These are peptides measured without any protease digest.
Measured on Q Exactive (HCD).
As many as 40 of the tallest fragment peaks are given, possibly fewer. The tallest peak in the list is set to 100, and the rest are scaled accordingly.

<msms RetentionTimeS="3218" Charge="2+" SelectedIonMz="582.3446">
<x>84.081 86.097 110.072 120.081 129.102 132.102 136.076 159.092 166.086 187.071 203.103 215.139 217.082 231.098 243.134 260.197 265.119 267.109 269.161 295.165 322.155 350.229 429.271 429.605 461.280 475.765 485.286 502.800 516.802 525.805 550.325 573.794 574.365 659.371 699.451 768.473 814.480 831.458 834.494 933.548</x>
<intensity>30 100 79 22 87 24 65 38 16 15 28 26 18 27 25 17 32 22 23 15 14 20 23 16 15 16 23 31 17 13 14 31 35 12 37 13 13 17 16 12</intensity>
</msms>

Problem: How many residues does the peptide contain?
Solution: Length: 9 residues.

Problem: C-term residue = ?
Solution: It is leucine or isoleucine (L/I).

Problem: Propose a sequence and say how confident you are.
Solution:
- LEKRIQTYL	99%

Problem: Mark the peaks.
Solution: 86.097 [immonium L/I]; 136.076 [immonium Y]; 84.081 [immonium K-NH3]; 215.139 [a2]; 243.134 [b2]; 132.102 [y1]; 516.802 [b8 2+]; 461.280 [y7 2+]; 295.165 [y2]; 768.473 [b6]; 525.805 [y8 2+]

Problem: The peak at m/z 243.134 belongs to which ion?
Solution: You are looking at b2 at m/z 243.134, which corresponds to the first 2 residues (LE), charge 1+.

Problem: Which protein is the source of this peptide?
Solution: UMP-CMP kinase (CMPK1, P30085), residues 148 to 156.